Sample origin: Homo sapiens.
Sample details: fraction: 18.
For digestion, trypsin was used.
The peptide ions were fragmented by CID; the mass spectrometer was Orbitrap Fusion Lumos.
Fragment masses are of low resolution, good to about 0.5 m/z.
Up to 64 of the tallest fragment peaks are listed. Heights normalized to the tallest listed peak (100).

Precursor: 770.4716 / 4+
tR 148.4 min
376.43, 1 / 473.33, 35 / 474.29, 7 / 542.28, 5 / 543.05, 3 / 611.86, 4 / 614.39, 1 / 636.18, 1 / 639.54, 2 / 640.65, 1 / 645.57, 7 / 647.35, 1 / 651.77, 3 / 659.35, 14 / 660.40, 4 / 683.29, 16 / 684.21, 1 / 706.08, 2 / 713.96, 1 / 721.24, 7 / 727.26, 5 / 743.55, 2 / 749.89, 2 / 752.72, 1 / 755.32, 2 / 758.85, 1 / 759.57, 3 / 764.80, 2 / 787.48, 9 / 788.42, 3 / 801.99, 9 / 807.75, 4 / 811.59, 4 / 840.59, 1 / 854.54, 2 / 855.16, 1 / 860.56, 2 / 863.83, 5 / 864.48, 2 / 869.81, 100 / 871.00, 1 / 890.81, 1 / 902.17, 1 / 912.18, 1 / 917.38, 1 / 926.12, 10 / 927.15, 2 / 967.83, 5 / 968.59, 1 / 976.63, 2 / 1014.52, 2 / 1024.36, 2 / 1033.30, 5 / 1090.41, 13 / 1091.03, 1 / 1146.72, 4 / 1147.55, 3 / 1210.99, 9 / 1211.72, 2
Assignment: (+229.16)-VINLGK(+229.16)PLTNLGTATLNIQWPK(+229.16) (prob. 0.99)
Mods: a TMT 6/10/11-plex tag on the N-terminus, a TMT 6/10/11-plex tag on K6 and a TMT 6/10/11-plex tag on K22 | Formula: C134[13C]12H243N32[15N]3O36 | Calculated monoisotopic mass: 3077.8574 Da | Intensity explained: 66% | Bonds covered: 9 of 21 | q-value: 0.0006
Fragment ions:
y2	473.33
y2 M+1	474.29
b6^2	542.28
y3	659.35
y3 M+1	660.40
y4	787.48
y4 M+1	788.42
b11^2	811.59
b20^3	869.81
b14^2	926.12
b15^2	976.63
b16^2	1033.30
b17^2	1090.41
b18^2	1146.72
b19^2	1210.99
y8-NH3	1211.72